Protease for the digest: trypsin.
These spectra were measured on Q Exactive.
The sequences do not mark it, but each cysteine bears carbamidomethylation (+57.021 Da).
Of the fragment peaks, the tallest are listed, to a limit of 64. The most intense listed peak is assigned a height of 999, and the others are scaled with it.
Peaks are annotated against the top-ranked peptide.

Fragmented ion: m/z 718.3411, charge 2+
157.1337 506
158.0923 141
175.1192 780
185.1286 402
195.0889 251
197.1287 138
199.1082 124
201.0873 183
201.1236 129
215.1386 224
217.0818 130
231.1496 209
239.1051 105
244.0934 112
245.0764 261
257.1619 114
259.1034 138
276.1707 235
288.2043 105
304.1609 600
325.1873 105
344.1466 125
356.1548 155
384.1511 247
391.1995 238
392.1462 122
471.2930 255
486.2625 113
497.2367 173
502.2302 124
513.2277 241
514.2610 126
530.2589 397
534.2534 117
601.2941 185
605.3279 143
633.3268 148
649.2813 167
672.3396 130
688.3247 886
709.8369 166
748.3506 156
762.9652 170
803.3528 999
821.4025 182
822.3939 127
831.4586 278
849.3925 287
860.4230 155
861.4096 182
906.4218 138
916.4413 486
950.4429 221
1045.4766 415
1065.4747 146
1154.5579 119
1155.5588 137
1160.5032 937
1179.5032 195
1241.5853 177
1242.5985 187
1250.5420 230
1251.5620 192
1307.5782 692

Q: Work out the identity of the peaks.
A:
y1-NH3 158.0923
y1 175.1192
DE-CO internal 217.0818
DE internal 245.0764
b2 276.1707
y2 304.1609
b3 391.1995
FDE internal 392.1462
y4-NH3 513.2277
y4 530.2589
y5 601.2941
a5 605.3279
b5 633.3268
y6 688.3247
b6 748.3506
y7 803.3528
b8 906.4218
y8 916.4413
y9 1045.4766
y10 1160.5032
y11 1307.5782

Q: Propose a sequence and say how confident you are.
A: {"KFDEIDSAPEER": "confident, 99%"}

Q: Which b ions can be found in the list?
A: b2, b3, b5, b6 and b8.

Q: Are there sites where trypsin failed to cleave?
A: Uncut after K1; total 1.

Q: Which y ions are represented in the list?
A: y1, y2, y4, y5, y6, y7, y8, y9, y10 and y11.